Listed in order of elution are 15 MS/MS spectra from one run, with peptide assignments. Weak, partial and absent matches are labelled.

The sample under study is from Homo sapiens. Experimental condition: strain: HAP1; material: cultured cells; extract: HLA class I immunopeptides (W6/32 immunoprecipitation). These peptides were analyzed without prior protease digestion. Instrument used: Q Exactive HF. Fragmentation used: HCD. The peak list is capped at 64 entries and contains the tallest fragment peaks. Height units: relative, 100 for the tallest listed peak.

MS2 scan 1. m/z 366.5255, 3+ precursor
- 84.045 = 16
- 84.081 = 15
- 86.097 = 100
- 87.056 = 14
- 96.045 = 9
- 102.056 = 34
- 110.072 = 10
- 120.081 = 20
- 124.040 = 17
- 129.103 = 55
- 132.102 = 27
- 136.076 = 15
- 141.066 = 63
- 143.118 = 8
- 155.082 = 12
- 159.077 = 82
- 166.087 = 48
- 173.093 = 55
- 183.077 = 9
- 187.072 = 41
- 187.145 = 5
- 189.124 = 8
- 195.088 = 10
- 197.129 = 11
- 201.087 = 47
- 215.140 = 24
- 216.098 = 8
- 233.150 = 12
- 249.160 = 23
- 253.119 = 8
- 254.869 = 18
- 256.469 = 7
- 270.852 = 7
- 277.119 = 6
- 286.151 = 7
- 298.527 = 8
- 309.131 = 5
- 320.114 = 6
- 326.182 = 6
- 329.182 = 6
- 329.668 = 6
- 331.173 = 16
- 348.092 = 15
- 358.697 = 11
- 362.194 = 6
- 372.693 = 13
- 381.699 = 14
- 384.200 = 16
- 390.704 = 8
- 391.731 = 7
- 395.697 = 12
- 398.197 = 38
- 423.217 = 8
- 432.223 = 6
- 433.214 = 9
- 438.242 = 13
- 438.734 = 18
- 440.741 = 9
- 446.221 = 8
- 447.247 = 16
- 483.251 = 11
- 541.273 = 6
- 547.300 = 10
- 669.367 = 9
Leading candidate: GEELKGHNTL, probability 0.99
Taxon: Homo sapiens | Neutral mass: 1096.555 Da
Peak identities: 86.097 (imm L/I); 159.077 (a2); 187.072 (b2); 102.056 (imm E); 132.102 (y1); 215.140 (y2-18); 447.247 (y8-18^2); 84.045 (imm E-18); 84.081 (imm K-17); 87.056 (imm N); 233.150 (y2); 110.072 (imm H); 433.214 (b8^2); 669.367 (y6); 391.731 (y7^2); 329.182 (y3-18); 541.273 (y5); 326.182 (y6-18^2); 309.131 (int GHN)

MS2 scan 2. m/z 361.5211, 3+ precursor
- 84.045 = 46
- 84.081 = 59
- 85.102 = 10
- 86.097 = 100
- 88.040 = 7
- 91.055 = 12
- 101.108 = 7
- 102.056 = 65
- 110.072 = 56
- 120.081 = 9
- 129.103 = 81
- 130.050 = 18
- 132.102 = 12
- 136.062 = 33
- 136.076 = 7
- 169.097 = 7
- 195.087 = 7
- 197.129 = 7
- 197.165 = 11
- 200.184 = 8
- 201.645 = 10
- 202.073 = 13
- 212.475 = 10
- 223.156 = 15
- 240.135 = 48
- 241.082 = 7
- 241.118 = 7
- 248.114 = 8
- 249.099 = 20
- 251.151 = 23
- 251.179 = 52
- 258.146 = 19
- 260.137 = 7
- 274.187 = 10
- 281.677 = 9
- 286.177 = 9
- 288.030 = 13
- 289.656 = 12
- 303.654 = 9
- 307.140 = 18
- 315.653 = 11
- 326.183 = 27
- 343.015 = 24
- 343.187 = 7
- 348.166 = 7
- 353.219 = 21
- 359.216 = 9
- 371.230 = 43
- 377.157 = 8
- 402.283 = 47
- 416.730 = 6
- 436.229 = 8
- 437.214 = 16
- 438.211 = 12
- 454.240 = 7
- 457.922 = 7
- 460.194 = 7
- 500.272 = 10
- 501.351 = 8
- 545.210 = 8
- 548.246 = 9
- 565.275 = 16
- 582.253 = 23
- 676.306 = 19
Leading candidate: KELEEQHGI, probability 0.99
Taxon: Homo sapiens | Neutral mass: 1081.541 Da
Peak identities: 86.097 (imm L/I); 102.056 (imm E); 84.081 (imm K-17); 110.072 (imm H); 240.135 (b2-18); 84.045 (imm E-18); 371.230 (b3); 326.183 (y3); 353.219 (b3-18); 258.146 (b2); 437.214 (y4-17); 565.275 (y5-18); 132.102 (y1); 500.272 (b4); 436.229 (y4-18); 241.118 (b2-17); 101.108 (a1); 454.240 (y4)

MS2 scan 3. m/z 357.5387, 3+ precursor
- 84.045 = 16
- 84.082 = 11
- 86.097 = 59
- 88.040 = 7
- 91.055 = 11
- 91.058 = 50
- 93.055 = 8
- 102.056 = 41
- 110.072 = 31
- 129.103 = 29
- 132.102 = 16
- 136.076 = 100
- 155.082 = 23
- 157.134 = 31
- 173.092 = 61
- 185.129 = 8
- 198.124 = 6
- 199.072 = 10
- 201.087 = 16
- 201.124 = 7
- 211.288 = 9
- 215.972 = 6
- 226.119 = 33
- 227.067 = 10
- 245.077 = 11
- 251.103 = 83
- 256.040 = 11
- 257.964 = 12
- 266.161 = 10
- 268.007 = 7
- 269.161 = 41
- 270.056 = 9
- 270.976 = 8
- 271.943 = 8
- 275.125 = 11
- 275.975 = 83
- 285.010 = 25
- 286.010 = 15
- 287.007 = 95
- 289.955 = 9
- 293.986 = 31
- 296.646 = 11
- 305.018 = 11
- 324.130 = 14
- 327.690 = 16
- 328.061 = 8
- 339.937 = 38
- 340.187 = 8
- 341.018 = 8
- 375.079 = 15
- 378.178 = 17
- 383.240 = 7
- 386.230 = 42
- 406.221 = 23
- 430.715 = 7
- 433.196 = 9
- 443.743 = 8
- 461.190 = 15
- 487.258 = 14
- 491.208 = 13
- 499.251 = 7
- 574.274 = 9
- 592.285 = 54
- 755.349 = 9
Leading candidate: ALDPYKHKV, probability 0.90
Taxon: Homo sapiens | Neutral mass: 1069.594 Da
Peak identities: 136.076 (imm Y); 86.097 (imm L/I); 386.230 (y6^2); 110.072 (imm H); 157.134 (a2); 84.082 (imm K-17); 443.743 (y7^2); 185.129 (b2); 383.240 (y3); 88.040 (imm D)

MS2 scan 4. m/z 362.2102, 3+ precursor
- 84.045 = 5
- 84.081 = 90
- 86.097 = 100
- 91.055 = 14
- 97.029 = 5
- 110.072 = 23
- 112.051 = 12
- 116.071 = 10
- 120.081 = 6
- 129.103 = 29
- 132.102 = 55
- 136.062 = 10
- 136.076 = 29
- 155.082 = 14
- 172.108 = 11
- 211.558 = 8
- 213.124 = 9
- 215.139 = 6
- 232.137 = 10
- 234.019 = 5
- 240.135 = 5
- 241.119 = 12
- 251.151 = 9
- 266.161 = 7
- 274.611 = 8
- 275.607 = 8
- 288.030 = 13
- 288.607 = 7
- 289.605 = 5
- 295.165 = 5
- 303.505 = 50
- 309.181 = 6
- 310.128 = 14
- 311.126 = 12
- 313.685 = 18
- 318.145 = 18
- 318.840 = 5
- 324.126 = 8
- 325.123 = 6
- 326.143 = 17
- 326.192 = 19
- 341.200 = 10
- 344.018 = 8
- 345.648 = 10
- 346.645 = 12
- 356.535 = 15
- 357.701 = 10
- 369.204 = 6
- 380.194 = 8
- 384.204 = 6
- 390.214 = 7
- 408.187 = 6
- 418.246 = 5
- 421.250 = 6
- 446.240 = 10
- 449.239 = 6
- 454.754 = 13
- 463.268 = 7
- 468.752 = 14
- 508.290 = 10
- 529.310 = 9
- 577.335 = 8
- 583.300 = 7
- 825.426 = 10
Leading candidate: KEIHKPGYL, probability 0.99
Taxon: Homo sapiens | Neutral mass: 1083.609 Da
Peak identities: 86.097 (imm L/I); 84.081 (imm K-17); 132.102 (y1); 136.076 (imm Y); 110.072 (imm H); 318.145 (int PGY); 356.535 (parent-17^3); 468.752 (b8-17^2); 241.119 (b2-17); 508.290 (b4); 446.240 (int KPGY); 357.701 (y6^2); 380.194 (int EIH); 577.335 (y5); 449.239 (y4); 295.165 (y2); 84.045 (imm E-18); 240.135 (b2-18)

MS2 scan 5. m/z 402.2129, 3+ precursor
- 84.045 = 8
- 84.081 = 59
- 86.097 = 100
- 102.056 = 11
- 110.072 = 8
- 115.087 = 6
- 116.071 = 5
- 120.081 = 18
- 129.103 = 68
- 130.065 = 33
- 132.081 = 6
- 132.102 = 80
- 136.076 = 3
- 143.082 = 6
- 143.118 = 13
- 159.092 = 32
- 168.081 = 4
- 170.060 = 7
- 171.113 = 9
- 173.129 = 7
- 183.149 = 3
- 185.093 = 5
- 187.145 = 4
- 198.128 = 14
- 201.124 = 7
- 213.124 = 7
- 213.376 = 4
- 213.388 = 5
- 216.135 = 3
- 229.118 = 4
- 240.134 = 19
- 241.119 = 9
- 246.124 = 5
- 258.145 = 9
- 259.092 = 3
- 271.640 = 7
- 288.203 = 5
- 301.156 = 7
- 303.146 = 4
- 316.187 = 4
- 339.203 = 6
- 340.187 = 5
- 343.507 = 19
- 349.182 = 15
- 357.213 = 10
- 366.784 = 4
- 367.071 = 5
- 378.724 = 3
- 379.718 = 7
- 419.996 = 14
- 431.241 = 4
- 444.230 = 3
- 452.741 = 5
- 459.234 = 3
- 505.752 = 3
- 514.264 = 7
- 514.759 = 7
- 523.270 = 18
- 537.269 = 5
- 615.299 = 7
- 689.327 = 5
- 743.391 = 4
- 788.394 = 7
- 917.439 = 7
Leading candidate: KEVEEKGSWL, probability 0.99
Taxon: Homo sapiens | Neutral mass: 1203.617 Da
Peak identities: 86.097 (imm L/I); 132.102 (y1); 84.081 (imm K-17); 159.092 (imm W); 240.134 (b2-18); 102.056 (imm E); 357.213 (b3); 241.119 (b2-17); 258.145 (b2); 84.045 (imm E-18); 615.299 (b5); 339.203 (b3-18); 340.187 (b3-17); 537.269 (b9^2); 743.391 (b6); 459.234 (int KGSW); 444.230 (b8^2)

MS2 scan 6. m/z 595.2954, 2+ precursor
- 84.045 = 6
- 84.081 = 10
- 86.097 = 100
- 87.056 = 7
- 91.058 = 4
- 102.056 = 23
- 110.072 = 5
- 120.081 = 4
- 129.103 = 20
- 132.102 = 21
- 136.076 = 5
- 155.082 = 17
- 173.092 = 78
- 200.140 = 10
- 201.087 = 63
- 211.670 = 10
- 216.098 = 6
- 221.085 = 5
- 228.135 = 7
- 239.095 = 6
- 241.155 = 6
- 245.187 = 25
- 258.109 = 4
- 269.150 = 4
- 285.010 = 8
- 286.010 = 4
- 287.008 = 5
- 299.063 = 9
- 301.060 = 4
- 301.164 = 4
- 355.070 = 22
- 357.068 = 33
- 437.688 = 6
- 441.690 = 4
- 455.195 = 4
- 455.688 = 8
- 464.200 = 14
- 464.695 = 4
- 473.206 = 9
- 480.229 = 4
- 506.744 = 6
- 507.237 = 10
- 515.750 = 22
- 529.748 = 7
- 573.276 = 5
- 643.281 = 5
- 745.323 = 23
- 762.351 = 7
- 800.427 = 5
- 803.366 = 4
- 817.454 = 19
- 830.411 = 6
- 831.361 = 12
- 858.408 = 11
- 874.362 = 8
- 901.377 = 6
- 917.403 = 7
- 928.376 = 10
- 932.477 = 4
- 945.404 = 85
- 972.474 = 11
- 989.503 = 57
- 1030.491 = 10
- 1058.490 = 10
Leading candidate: AEGDNRSTNLL, probability 0.99
Taxon: Homo sapiens | Neutral mass: 1188.576 Da
Peak identities: 86.097 (imm L/I); 945.404 (b9); 173.092 (a2); 201.087 (b2); 989.503 (y9); 245.187 (y2); 102.056 (imm E); 132.102 (y1); 817.454 (y7); 464.200 (b9-18^2); 831.361 (b8); 972.474 (y9-17); 1030.491 (a10); 928.376 (b9-17); 1058.490 (b10); 200.140 (int NL-28); 473.206 (b9^2); 87.056 (imm N); 917.403 (a9); 529.748 (b10^2); 228.135 (int NL); 84.045 (imm E-18); 216.098 (int TN); 643.281 (b6); 800.427 (y7-17); 464.695 (b9-17^2); 932.477 (y8); 803.366 (a8); 258.109 (b3)

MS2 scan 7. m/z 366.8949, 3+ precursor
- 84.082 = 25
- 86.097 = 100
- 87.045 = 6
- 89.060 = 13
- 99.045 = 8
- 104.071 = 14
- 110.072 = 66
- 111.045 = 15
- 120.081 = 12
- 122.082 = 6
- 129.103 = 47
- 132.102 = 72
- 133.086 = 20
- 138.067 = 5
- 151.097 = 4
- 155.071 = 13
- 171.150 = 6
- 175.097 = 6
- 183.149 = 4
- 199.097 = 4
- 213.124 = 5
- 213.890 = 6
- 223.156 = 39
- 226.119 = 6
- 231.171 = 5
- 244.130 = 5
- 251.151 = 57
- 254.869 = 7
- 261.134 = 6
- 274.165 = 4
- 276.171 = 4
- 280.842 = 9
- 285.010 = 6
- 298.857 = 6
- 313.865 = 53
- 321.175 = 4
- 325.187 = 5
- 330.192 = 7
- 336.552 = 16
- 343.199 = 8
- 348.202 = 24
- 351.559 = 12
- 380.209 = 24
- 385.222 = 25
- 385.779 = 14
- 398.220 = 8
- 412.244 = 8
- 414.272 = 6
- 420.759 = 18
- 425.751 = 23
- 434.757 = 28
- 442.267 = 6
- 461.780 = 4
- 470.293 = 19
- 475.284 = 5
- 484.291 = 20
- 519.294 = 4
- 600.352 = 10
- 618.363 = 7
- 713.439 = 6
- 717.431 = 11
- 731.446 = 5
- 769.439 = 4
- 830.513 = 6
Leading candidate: HLFKDKVVL, probability 0.50; or HIFKDKVVL, probability 0.50
These differ only by I and L, which have the same mass.
Neutral mass: 1097.663 Da
Peak identities for the first candidate: 86.097 (imm L/I); 132.102 (y1); 110.072 (imm H); 251.151 (b2); 223.156 (a2); 434.757 (b7^2); 385.222 (b6^2); 84.082 (imm K-17); 380.209 (b3-18); 425.751 (b7-18^2); 484.291 (b8^2); 120.081 (imm F); 398.220 (b3); 343.199 (int DKV); 442.267 (int DKVV); 830.513 (y7-18); 231.171 (y2); 475.284 (b8-18^2); 244.130 (int KD); 321.175 (b5^2); 769.439 (b6); 519.294 (int FKDK); 276.171 (int FK)

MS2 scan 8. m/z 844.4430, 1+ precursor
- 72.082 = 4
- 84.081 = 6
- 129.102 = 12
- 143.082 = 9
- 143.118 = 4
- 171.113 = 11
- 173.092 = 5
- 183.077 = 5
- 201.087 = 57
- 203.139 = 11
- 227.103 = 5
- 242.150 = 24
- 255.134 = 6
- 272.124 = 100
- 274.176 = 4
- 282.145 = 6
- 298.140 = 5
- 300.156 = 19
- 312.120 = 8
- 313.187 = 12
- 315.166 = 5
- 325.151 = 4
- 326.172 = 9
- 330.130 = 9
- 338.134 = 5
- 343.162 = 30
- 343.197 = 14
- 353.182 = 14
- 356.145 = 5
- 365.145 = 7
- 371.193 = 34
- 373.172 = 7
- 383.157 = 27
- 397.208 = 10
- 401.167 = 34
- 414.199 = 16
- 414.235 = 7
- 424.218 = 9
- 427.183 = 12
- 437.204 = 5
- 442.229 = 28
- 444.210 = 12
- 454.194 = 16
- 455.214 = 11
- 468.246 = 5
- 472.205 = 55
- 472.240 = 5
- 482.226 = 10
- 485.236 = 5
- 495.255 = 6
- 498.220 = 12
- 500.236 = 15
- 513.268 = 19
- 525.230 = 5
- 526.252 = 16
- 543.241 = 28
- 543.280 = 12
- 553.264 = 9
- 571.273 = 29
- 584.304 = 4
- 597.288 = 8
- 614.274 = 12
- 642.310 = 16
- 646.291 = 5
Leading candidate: AEAEAVAAL, probability 0.99
Taxon: Homo sapiens | Neutral mass: 843.436 Da
Peak identities: 272.124 (b3); 201.087 (b2); 472.205 (b5); 371.193 (int AEAV); 401.167 (b4); 571.273 (b6); 383.157 (b4-18); 242.150 (int AVA); 300.156 (int EAV); 642.310 (b7); 454.194 (b5-18); 444.210 (a5); 313.187 (int AVAA); 543.280 (a6); 203.139 (y2); 330.130 (int EAE); 553.264 (b6-18); 312.120 (int EAE-18); 373.172 (a4); 282.145 (int EAV-18); 173.092 (a2); 72.082 (imm V); 274.176 (y3)

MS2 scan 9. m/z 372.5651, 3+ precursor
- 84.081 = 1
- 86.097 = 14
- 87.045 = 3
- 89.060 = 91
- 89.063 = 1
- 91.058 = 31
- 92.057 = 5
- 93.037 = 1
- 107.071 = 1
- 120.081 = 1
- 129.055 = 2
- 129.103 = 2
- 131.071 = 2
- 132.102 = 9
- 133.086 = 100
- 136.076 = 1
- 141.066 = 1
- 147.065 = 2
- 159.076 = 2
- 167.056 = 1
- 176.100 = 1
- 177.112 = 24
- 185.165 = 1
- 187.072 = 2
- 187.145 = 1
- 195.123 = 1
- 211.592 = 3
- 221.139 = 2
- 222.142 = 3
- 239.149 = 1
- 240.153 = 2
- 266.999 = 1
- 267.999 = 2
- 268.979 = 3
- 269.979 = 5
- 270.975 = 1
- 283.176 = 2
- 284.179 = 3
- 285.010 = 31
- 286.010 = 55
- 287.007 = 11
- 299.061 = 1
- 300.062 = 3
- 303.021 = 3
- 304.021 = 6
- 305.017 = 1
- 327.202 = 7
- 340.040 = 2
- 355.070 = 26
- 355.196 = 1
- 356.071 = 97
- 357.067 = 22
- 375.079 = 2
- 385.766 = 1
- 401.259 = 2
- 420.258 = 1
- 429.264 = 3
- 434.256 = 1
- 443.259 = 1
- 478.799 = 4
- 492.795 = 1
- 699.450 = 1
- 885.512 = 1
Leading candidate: GESKRITLVL, probability 0.80
Neutral mass: 1114.673 Da
Peak identities: 86.097 (imm L/I); 132.102 (y1); 159.076 (a2); 187.072 (b2); 434.256 (b8-18^2); 443.259 (b8^2); 885.512 (b8); 84.081 (imm K-17); 492.795 (b9^2)

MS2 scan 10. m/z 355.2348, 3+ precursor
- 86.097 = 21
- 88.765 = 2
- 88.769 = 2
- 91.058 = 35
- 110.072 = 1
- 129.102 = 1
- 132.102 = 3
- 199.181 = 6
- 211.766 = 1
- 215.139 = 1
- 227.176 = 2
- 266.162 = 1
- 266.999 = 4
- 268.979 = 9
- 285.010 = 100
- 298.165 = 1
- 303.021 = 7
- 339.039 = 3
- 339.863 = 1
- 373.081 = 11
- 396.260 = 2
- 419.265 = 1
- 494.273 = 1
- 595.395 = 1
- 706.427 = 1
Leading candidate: ILLEHKVVL, probability 0.90
Taxon: Homo sapiens | Neutral mass: 1062.683 Da
Peak identities: 86.097 (imm L/I); 199.181 (a2); 132.102 (y1); 227.176 (b2); 419.265 (y7^2); 110.072 (imm H); 595.395 (y5); 706.427 (y6-18)

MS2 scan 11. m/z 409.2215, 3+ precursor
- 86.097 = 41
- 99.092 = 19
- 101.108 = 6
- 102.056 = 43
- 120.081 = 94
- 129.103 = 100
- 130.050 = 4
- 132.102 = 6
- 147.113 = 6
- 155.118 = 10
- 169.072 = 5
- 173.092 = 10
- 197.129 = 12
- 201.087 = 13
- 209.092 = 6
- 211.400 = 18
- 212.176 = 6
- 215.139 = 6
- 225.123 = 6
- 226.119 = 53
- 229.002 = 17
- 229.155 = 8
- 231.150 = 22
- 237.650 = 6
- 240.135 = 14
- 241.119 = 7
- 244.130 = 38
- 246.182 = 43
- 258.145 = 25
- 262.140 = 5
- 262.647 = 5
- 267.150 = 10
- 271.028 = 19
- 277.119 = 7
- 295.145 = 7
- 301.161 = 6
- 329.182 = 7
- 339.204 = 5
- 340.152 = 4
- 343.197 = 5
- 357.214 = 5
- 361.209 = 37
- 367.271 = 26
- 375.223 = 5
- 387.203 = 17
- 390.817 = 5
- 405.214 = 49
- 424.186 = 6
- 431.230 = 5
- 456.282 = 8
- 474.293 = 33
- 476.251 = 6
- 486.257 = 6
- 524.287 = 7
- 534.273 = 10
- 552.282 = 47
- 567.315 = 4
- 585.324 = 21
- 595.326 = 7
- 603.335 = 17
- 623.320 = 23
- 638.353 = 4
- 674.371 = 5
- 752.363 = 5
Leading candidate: KEFFAELDKV, probability 0.99
Taxon: Homo sapiens | Neutral mass: 1224.643 Da
Peak identities: 120.081 (imm F); 405.214 (b3); 552.282 (b4); 102.056 (imm E); 246.182 (y2); 86.097 (imm L/I); 244.130 (int DK); 361.209 (y3); 474.293 (y4); 258.145 (b2); 623.320 (b5); 585.324 (y5-18); 387.203 (b3-18); 603.335 (y5); 240.135 (b2-18); 201.087 (int AE); 173.092 (int AE-28); 534.273 (b4-18); 267.150 (int FF-28); 229.155 (y2-17); 456.282 (y4-18); 524.287 (a4); 295.145 (int FF); 595.326 (a5); 277.119 (int EF); 241.119 (b2-17); 424.186 (int EFF); 237.650 (y4^2); 486.257 (int ELDK); 101.108 (a1); 343.197 (y3-18); 674.371 (y6); 357.214 (int LDK); 752.363 (b6)

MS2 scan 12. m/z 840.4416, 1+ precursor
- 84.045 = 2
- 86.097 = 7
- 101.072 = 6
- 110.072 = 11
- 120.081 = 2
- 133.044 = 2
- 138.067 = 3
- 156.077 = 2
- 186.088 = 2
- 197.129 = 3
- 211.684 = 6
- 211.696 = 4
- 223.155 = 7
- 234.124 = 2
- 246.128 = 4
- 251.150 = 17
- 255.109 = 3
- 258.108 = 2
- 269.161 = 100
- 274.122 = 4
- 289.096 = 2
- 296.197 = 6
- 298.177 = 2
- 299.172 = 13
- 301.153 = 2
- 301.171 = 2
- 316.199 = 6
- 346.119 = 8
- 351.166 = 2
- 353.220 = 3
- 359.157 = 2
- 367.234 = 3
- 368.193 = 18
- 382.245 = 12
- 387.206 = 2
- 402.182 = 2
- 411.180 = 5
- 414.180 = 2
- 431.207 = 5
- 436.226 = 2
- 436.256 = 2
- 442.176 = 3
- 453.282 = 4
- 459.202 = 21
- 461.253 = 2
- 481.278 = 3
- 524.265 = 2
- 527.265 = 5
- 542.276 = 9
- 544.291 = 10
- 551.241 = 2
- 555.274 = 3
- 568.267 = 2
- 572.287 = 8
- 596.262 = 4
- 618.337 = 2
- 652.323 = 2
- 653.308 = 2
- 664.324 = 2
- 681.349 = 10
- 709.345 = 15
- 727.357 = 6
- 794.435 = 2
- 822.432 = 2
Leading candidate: GLAGCGHLL, probability 0.90
Taxon: Homo sapiens | Neutral mass: 839.434 Da
Peak identities: 459.202 (b6); 709.345 (b8); 299.172 (b4); 382.245 (y3); 110.072 (imm H); 681.349 (a8); 542.276 (y5); 86.097 (imm L/I); 431.207 (a6); 411.180 (int CGHL); 596.262 (b7); 822.432 (parent-18); 568.267 (a7); 289.096 (int AGCG); 402.182 (b5)

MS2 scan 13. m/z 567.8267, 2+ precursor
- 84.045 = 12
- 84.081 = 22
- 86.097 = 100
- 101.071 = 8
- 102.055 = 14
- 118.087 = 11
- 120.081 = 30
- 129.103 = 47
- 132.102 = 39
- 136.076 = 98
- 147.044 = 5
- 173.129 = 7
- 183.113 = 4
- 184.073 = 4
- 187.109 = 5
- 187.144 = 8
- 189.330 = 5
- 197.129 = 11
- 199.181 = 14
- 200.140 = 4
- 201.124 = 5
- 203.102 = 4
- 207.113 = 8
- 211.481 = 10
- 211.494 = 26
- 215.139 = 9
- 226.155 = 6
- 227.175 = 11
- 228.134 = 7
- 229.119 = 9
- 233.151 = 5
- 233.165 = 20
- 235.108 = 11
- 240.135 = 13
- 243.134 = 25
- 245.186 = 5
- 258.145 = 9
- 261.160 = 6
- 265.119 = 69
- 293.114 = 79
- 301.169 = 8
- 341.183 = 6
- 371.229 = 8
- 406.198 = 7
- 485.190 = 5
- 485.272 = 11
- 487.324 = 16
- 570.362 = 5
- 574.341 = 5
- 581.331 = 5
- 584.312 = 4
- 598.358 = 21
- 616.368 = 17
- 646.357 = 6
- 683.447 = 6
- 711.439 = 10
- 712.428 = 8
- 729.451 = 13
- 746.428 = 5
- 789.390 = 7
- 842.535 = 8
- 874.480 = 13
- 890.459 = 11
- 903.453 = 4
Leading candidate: YEIIEKNLL, probability 0.99
Taxon: Homo sapiens | Neutral mass: 1133.639 Da
Peak identities: 86.097 (imm L/I); 136.076 (imm Y); 293.114 (b2); 265.119 (a2); 132.102 (y1); 243.134 (int EI); 84.081 (imm K-17); 598.358 (y5-18); 616.368 (y5); 487.324 (y4); 102.055 (imm E); 240.135 (int EK-18); 729.451 (y6); 84.045 (imm E-18); 227.175 (y2-18); 890.459 (b7); 485.272 (int IEKN); 711.439 (y6-18); 258.145 (int EK); 215.139 (int EI-28); 712.428 (y6-17); 842.535 (y7); 371.229 (int IEK); 406.198 (b3); 228.134 (int NL); 245.186 (y2); 200.140 (int NL-28)

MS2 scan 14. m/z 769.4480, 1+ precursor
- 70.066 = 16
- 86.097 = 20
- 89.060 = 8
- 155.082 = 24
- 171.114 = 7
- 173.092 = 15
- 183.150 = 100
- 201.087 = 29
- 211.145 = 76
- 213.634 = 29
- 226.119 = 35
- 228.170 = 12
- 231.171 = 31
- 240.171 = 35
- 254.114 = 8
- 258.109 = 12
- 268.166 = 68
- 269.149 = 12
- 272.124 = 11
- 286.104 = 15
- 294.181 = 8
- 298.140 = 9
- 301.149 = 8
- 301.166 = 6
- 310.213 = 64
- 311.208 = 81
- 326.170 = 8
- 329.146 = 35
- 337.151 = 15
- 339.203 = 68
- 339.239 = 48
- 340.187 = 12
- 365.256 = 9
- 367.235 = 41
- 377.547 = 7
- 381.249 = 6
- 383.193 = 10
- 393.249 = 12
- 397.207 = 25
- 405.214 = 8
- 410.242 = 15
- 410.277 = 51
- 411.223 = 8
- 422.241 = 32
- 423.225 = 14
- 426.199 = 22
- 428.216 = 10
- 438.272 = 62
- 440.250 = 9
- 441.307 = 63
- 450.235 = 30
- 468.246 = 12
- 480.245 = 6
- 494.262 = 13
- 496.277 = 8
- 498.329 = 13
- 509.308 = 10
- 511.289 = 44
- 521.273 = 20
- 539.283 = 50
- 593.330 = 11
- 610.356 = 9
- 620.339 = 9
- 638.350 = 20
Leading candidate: AEAGPIVI, probability 0.98
Taxon: Homo sapiens | Neutral mass: 768.441 Da
Peak identities: 268.166 (int GPI); 339.203 (int AGPI); 310.213 (int PIV); 441.307 (y4); 539.283 (b6); 511.289 (a6); 367.235 (int GPIV); 226.119 (int AGP); 329.146 (b4); 231.171 (y2); 201.087 (b2); 426.199 (b5); 638.350 (b7); 521.273 (b6-18); 86.097 (imm L/I); 70.066 (imm P); 173.092 (a2); 498.329 (y5); 258.109 (int EAG); 272.124 (b3); 610.356 (a7); 620.339 (b7-18); 301.149 (a4)

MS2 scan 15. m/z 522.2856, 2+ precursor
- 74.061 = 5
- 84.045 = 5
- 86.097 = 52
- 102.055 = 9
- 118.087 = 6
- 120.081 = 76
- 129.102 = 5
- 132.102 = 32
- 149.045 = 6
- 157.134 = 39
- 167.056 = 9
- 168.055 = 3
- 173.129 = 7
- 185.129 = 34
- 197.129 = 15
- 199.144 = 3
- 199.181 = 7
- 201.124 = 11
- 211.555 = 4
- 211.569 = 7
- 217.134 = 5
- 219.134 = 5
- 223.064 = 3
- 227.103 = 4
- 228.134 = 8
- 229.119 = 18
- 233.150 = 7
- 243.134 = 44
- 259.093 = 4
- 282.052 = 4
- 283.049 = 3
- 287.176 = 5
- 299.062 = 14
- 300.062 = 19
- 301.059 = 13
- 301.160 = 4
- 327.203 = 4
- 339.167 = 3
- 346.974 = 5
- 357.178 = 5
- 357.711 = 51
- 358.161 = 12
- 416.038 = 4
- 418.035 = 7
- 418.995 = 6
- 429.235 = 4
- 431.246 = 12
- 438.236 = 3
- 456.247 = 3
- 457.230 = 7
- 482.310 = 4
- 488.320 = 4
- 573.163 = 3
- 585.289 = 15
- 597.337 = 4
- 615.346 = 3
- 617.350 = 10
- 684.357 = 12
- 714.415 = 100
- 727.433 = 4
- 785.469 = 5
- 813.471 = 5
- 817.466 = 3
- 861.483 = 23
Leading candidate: VEEVQVVEL, probability 0.90
Neutral mass: 1042.557 Da
Peak identities: 86.097 (imm L/I); 243.134 (y2-18); 132.102 (y1); 229.119 (b2); 585.289 (b5); 358.161 (b3); 684.357 (b6); 201.124 (a2); 102.055 (imm E); 457.230 (b4); 84.045 (imm E-18); 357.178 (int EVQ); 327.203 (int VQV); 429.235 (a4); 339.167 (int EVQ-18); 456.247 (int EVQV)